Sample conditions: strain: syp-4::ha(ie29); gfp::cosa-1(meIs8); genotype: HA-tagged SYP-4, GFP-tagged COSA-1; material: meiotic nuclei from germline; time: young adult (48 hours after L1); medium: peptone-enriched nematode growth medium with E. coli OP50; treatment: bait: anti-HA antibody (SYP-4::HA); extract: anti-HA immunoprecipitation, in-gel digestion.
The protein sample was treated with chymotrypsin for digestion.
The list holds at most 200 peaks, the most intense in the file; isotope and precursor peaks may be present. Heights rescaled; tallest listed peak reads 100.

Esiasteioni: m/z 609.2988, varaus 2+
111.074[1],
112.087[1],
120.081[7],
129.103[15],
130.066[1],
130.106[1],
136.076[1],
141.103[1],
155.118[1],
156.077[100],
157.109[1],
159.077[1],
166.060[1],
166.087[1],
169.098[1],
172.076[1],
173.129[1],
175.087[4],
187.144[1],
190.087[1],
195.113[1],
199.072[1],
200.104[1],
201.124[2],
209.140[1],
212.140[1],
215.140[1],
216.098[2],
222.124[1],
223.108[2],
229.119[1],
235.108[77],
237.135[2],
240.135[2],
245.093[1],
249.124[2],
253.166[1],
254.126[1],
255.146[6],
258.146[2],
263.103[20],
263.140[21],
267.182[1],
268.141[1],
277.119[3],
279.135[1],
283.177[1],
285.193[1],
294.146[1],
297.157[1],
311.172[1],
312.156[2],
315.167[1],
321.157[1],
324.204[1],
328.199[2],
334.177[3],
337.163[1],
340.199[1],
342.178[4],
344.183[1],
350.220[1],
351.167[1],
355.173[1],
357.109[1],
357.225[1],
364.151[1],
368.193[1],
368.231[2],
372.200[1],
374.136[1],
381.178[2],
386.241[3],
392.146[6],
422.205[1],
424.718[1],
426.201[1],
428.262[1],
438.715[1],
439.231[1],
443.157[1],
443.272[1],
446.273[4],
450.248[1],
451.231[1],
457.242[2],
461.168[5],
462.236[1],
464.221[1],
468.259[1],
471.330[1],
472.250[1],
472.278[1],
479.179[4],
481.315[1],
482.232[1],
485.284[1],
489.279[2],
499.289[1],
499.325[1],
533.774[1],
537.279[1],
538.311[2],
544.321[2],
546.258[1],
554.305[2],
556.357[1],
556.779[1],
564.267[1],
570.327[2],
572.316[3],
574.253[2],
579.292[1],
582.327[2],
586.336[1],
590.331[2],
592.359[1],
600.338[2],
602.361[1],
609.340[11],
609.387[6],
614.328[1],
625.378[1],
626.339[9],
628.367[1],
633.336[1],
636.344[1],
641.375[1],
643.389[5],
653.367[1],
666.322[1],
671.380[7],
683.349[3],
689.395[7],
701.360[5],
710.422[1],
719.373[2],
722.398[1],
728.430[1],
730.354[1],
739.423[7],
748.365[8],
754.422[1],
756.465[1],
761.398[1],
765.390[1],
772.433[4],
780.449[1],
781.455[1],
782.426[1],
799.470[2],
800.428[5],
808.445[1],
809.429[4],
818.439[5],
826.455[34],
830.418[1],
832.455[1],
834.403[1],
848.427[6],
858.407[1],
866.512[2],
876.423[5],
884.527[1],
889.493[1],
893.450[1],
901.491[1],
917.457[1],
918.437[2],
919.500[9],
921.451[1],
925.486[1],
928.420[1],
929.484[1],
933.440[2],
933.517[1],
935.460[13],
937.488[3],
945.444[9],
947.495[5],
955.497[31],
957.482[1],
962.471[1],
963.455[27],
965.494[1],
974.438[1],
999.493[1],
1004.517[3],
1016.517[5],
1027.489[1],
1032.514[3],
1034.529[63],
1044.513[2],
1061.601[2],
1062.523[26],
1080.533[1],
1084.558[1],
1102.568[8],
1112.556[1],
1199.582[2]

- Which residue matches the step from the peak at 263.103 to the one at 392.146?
  A residue mass of 129.043, that of glutamate (E), matches the observed gap of 129.043.

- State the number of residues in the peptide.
  10 residues long.

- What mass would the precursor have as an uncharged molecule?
  1216.583 Da, obtained as 2 × (m/z − 1.00728).

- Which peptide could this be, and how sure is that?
  DFESIRQSVH
Reliability: 99%

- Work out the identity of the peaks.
  112.09 is Imm-R-NH3; 120.08 is Imm-F; 156.08 is y1; 173.13 is SI-CO internal; 201.12 is SI internal; 216.10 is QS internal; 235.11 is a2; 237.14 is y2-H2O; 245.09 is b2-H2O; 249.12 is FE-CO internal; 255.15 is y2; 263.10 is b2; 277.12 is FE internal; 297.16 is QSV-H2O internal; 315.17 is QSV internal; 342.18 is y3; 357.23 is SIR internal; 364.15 is a3; 372.20 is RQS internal; 374.14 is b3-H2O; 392.15 is b3; 438.72 is b7²⁺; 461.17 is b4-H2O; 479.18 is b4; 482.23 is b8²⁺; 485.28 is SIRQ internal; 574.25 is b5-H2O; 626.34 is y5; 722.40 is y6-NH3; 730.35 is b6-H2O; 739.42 is y6; 748.37 is b6; 808.45 is y7-H2O; 809.43 is y7-NH3; 826.46 is y7; 848.43 is a7; 858.41 is b7-H2O; 876.42 is b7; 935.46 is a8; 937.49 is y8-H2O; 945.44 is b8-H2O; 955.50 is y8; 963.46 is b8; 1034.53 is a9; 1044.51 is b9-H2O; 1062.52 is b9; 1084.56 is y9-H2O; 1102.57 is y9